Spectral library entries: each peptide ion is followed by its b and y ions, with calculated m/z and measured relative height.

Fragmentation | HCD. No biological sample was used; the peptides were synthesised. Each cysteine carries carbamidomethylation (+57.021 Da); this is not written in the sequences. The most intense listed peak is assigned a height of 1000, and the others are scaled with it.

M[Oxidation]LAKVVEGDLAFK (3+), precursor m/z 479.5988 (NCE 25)
147.113 | 194 [y(1)],
183.113 | 10 [y(3)^2],
239.655 | 36 [y(4)^2],
261.127 | 228 [b(2)],
280.167 | 32 [b(5)^2],
294.181 | 259 [y(2)],
297.168 | 16 [y(5)^2],
325.679 | 28 [y(6)^2],
329.701 | 101 [b(6)^2],
332.164 | 116 [b(3)],
365.218 | 303 [y(3)],
390.200 | 36 [y(7)^2],
394.223 | 103 [b(7)^2],
422.733 | 7 [b(8)^2],
439.735 | 91 [y(8)^2],
460.259 | 94 [b(4)],
478.302 | 319 [y(4)],
489.269 | 8 [y(9)^2],
536.789 | 43 [b(10)^2],
553.316 | 147 [y(10)^2],
559.327 | 390 [b(5)],
572.308 | 18 [b(11)^2],
588.835 | 894 [y(11)^2],
593.329 | 125 [y(5)],
645.377 | 305 [y(12)^2],
650.351 | 1000 [y(6)],
658.396 | 149 [b(6)],
779.393 | 698 [y(7)],
787.438 | 21 [b(7)],
878.462 | 174 [y(8)],
959.487 | 51 [b(9)],
977.530 | 106 [y(9)],
1105.625 | 5 [y(10)],
1143.608 | 13 [b(11)]

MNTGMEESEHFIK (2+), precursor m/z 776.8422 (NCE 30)
147.113 | 681 [y(1)],
246.091 | 1000 [b(2)],
260.197 | 418 [y(2)],
347.138 | 316 [b(3)],
404.160 | 121 [b(4)],
407.265 | 312 [y(3)],
544.324 | 378 [y(4)],
575.266 | 74 [y(9)^2],
603.777 | 95 [y(10)^2],
654.300 | 380 [y(11)^2],
673.367 | 107 [y(5)],
711.322 | 308 [y(12)^2],
760.399 | 474 [y(6)],
889.441 | 627 [y(7)],
1018.484 | 992 [y(8)],
1146.419 | 71 [b(10)],
1149.525 | 529 [y(9)],
1206.546 | 960 [y(10)],
1307.594 | 686 [y(11)],
1421.637 | 85 [y(12)]

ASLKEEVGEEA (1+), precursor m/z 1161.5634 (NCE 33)
159.076 | 50 [b(2)],
272.160 | 66 [b(3)],
400.255 | 237 [b(4)],
504.230 | 42 [y(5)],
529.298 | 793 [b(5)],
658.341 | 1000 [b(6)],
757.409 | 464 [b(7)],
814.430 | 101 [b(8)],
890.410 | 134 [y(8)],
943.473 | 156 [b(9)],
1003.494 | 61 [y(9)],
1072.516 | 109 [b(10)]

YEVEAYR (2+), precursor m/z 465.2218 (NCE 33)
175.119 | 491 [y(1)],
293.113 | 422 [b(2)],
319.169 | 25 [y(5)^2],
338.182 | 79 [y(2)],
392.182 | 53 [b(3)],
409.219 | 315 [y(3)],
538.262 | 363 [y(4)],
637.330 | 1000 [y(5)],
766.373 | 303 [y(6)]

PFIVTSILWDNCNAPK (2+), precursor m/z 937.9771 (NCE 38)
147.113 | 39 [y(1)],
244.166 | 164 [y(2)],
245.128 | 1000 [b(2)],
315.203 | 49 [y(3)],
358.213 | 383 [b(3)],
429.246 | 36 [y(4)],
457.281 | 65 [b(4)],
558.329 | 25 [b(5)],
589.276 | 60 [y(5)],
645.361 | 15 [b(6)],
703.319 | 94 [y(6)],
818.346 | 75 [y(7)],
1004.425 | 74 [y(8)],
1117.510 | 59 [y(9)],
1230.594 | 16 [y(10)],
1317.626 | 24 [y(11)],
1418.673 | 27 [y(12)],
1517.742 | 16 [y(13)]

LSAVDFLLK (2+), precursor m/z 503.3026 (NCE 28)
147.113 | 69 [y(1)],
201.123 | 505 [b(2)],
260.197 | 65 [y(2)],
272.160 | 48 [b(3)],
371.229 | 13 [b(4)],
373.281 | 38 [y(3)],
403.245 | 17 [y(7)^2],
446.761 | 27 [y(8)^2],
520.349 | 88 [y(4)],
633.324 | 32 [b(6)],
635.376 | 327 [y(5)],
734.445 | 331 [y(6)],
746.408 | 25 [b(7)],
805.482 | 1000 [y(7)],
892.514 | 968 [y(8)]

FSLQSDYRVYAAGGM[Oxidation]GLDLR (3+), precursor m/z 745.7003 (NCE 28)
175.119 | 128 [y(1)],
235.108 | 428 [b(2)],
288.203 | 421 [y(2)],
348.192 | 135 [b(3)],
403.230 | 56 [y(3)],
417.711 | 62 [y(8)^2],
453.229 | 82 [y(9)^2],
488.748 | 61 [y(10)^2],
499.241 | 109 [b(8)^2],
573.336 | 194 [y(5)],
630.306 | 109 [b(10)^2],
701.344 | 89 [b(12)^2],
777.392 | 95 [y(7)],
834.414 | 324 [y(8)],
836.909 | 154 [y(15)^2],
880.425 | 1000 [y(16)^2],
905.451 | 251 [y(9)],
944.455 | 979 [y(17)^2],
976.488 | 131 [y(10)],
1000.997 | 483 [y(18)^2],
1044.513 | 206 [y(19)^2],
1096.542 | 102 [b(9)]